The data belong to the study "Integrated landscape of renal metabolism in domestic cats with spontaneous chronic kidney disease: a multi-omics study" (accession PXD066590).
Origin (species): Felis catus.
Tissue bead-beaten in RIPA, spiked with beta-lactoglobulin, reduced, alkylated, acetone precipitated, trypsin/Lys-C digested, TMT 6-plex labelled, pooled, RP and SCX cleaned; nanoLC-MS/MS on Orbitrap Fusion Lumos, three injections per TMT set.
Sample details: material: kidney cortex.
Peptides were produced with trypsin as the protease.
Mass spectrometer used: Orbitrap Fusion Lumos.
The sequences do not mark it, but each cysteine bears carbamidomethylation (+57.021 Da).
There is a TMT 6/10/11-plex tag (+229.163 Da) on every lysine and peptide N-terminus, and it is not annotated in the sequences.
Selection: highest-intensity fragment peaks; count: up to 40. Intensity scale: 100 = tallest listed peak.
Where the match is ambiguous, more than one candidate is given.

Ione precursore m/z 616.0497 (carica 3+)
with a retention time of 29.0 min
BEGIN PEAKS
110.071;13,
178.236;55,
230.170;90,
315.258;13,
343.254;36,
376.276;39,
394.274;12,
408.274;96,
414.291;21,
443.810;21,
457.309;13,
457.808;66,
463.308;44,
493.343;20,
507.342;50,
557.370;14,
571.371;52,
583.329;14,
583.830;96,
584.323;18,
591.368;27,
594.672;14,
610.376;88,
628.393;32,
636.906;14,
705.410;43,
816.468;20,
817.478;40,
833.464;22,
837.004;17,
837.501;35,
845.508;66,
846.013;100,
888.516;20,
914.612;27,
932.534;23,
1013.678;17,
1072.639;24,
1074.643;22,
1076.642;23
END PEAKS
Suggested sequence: KVEVVQNQSK (0.99)
Calculated monoisotopic mass: 1845.1292 Da
Error: -1.1 ppm
Bond coverage: 7 of 9
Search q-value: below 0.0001
Source protein: Ribosome receptor lysine/proline rich domain-containing protein (RRBP1, A0ABI7VW53)
Residues: 487-496
Protein's organism: Felis catus
Precursor neutral mass: 1845.127 Da
Identified fragments:
- 230.170: cleaved tag
- 376.276: y1
- 408.274: b3 2+
- 457.808: b4 2+
- 463.308: y2
- 507.342: b5 2+
- 571.371: b6 2+
- 591.368: y3
- 610.376: p-NH3 3+
- 628.393: b7 2+
- 705.410: y4
- 833.464: y5
- 914.612: b4
- 932.534: y6
- 1013.678: b5